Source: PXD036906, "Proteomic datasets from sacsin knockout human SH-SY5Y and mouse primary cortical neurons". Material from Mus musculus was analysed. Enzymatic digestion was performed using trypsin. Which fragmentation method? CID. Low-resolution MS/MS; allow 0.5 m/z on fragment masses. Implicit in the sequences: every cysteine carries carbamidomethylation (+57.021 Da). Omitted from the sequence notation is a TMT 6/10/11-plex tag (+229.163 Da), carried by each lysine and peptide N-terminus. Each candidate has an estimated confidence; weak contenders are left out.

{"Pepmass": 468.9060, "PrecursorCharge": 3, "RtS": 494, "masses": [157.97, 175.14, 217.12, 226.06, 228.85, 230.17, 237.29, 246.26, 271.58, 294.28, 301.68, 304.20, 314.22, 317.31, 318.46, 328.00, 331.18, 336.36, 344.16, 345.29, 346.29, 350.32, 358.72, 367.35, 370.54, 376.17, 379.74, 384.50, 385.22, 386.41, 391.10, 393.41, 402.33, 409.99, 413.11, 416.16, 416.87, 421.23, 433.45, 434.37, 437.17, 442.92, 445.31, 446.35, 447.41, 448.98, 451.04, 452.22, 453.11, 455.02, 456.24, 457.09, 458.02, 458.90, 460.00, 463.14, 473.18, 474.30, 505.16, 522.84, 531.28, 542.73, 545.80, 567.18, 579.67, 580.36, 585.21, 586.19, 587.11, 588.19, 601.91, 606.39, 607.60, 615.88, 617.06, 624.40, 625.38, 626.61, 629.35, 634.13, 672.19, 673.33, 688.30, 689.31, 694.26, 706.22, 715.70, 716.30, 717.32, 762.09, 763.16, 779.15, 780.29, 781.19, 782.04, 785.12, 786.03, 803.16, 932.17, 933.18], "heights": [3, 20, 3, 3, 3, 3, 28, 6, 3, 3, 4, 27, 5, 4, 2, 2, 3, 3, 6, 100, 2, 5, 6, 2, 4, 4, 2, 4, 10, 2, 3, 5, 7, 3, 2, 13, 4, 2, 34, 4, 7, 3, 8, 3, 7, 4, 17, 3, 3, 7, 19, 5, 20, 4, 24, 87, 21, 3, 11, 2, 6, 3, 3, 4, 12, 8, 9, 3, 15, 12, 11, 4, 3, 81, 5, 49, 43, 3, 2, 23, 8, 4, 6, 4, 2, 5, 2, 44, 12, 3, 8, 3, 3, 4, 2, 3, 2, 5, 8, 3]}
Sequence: NENESEAARR, very strong, 99%
Molecular formula: C52[13C]4H94N19[15N]O22
Error: +0.4 ppm
Bond coverage: 5 of 9
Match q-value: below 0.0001
Protein's organism: Mus musculus
Measured neutral mass: 1403.696 Da
Order not shown by the fragments: E2-N3, S5-A8
Peak assignments:
ion	m/z
y6(2+)	345.29
precursor-H2O(3+)	463.14
b9(2+)	615.88
b4	716.30
y4(2+) or b2(2+)	237.29
y4 or b2	473.18
y1	175.14
b2-NH3 or y4-NH3	456.24
b3	587.11
b4 13C	717.32
y3-NH3	385.22
y5-NH3	585.21
a2	445.31
b1	344.16
y5-NH3 13C	586.19
y2	331.18
y3-NH3 13C	386.41